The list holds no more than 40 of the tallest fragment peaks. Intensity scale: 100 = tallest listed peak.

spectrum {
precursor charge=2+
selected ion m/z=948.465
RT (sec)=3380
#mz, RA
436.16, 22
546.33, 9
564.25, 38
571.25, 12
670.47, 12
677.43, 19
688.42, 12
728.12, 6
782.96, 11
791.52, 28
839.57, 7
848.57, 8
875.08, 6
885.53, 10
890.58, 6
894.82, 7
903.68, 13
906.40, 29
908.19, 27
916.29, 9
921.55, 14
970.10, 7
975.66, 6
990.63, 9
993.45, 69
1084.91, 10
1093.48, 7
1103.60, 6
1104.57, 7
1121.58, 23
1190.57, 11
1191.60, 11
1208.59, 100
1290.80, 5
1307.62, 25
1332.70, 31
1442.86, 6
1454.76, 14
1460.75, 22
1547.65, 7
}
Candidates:
#1 TVLQFVSQSDNIQSC[Propionamide]R (70%)
Assignments: y3 at 436.16; y4-H2O at 546.33; y4 at 564.25; b5-H2O at 571.25; b6-H2O at 670.47; y5 at 677.43; b6 at 688.42; y12^2 at 728.12; y13-H2O^2 at 782.96; y6 at 791.52; y14-H2O^2 at 839.57; y14^2 at 848.57; b8-H2O at 885.53; y7 at 906.40; b9 at 990.63; y8 at 993.45; y9-H2O at 1103.60; y9-NH3 at 1104.57; y9 at 1121.58; y10-H2O at 1190.57; a11 or y10-NH3 at 1191.60; y10 at 1208.59; y11 at 1307.62; b12 at 1332.70; b13-H2O at 1442.86; y12 at 1454.76; b13 at 1460.75; b14 at 1547.65

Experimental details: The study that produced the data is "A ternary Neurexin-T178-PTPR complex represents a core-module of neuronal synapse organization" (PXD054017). The study covers Mus musculus and Rattus norvegicus. Experimental condition: material: brain membrane fraction; treatment: affinity purification with anti-NRX1A; method: Orbitrap Elite, CID top10. The protease here was trypsin. The method of fragmentation was CID. Fragment m/z values are accurate only to about 0.5.